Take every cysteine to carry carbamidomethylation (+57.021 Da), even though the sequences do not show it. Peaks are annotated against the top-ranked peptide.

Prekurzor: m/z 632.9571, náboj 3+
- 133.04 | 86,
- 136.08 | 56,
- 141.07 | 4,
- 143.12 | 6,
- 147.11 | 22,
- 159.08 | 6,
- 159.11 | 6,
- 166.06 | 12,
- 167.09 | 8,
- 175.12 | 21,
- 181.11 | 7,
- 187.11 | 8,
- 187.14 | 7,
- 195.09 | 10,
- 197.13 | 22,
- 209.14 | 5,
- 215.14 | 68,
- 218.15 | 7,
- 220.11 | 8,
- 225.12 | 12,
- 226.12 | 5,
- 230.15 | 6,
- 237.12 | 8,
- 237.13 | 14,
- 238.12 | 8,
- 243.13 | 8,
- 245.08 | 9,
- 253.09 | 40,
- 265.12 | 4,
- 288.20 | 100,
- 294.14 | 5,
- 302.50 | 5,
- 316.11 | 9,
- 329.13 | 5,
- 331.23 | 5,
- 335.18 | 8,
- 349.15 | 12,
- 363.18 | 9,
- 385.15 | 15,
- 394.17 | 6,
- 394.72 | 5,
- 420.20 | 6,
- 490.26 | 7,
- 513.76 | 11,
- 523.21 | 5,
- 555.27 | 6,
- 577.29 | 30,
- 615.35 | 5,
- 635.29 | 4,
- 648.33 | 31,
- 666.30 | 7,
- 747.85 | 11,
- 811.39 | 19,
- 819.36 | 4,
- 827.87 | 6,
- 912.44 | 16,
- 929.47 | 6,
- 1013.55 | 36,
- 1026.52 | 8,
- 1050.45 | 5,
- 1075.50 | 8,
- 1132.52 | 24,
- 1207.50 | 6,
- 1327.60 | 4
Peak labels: imm. C(cam) 133.04, imm. Y 136.08, AS-H2O internal 141.07, AS internal 159.08, GH-CO internal 167.09, y1 175.12, GH internal 195.09, a2 215.14, b2-H2O 225.12, PAG internal 226.12, y4-NH3(2+) 237.12, b2 243.13, YT internal 265.12, y2 288.20, CPA internal 329.13, PAGH internal 363.18, b3-H2O 385.15, PAGHG internal 420.20, y4 490.26, y5 577.29, y11(2+) 635.29, y6 648.33, y14(2+) 747.85, y7 811.39, y15-NH3(2+) 819.36, y15(2+) 827.87, y8 912.44, y9 1075.50, y10 1132.52
Interpretation: EICPAGHGYTYASSDIR (0.99)
Mods: only the fixed ones | Elemental formula: C81H121N23O28S | Monoisotopic mass: 1895.8472 Da | Matched intensity: 64% | Bonds covered: 12 of 16 | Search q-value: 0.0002 | Species: Homo sapiens | Precursor neutral mass: 1895.849 Da | Residues whose order the peaks leave open: E1-I2, P4-G6, S14-D15

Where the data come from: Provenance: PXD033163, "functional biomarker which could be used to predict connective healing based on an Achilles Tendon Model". The sample derives from Homo sapiens. Conditions of this sample: material: Achilles tendon biopsy; clinical group: acute Achilles tendon rupture; method: C18 nanoLC, Q Exactive HF, data-dependent HCD. The proteins were cleaved with trypsin. Precursor fragmentation: HCD.